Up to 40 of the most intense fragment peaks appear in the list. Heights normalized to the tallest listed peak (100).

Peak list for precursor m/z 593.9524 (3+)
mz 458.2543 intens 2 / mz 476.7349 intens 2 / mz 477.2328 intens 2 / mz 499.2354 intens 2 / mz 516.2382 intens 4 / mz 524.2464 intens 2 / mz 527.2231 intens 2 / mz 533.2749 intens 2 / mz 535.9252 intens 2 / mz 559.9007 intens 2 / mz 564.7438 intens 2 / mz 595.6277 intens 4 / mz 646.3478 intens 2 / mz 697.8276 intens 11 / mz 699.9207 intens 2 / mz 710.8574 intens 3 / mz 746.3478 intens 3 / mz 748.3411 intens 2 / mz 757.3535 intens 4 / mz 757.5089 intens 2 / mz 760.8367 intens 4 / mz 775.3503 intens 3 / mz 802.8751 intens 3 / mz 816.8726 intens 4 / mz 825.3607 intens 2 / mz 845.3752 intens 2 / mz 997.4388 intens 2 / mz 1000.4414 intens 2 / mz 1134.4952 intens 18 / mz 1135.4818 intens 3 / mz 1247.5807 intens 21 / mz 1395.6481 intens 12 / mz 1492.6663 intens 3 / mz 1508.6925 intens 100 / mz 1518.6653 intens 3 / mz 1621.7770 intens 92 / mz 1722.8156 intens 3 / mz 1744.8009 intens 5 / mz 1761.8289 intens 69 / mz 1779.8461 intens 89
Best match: GTINFLHADC[Carbamidomethyl]DK[hydroxyisobutyryl]FR - 0.85
Mods: carbamidomethylation on C10 and hydroxyisobutyrylation on K12; Elemental formula: C78H118N22O24S; Calculated monoisotopic mass: 1778.8410 Da; Mass error: -3.2 ppm; Matched intensity: 70%; Bonds covered: 7 of 13; Taxon: Mus musculus; Measured neutral mass: 1778.835 Da; Order not shown by the fragments: A8-R14
Fragment assignments:
y11	1508.6925
y12	1621.7770
p	1779.8461
y9	1247.5807
y8	1134.4952
y10²⁺	697.8276
y13	1722.8156
y12-NH3²⁺	802.8751
y7	997.4388
b5	533.2749
b6	646.3478
internal-DK[hydroxyisobutyryl]F	477.2328

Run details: Derived from Mus musculus. Conditions of this sample: material: kidney. The enzyme used for digestion was trypsin. Note that the instrument was timsTOF Pro. Fragments with a clear isotope pattern were recalculated as singly charged ions.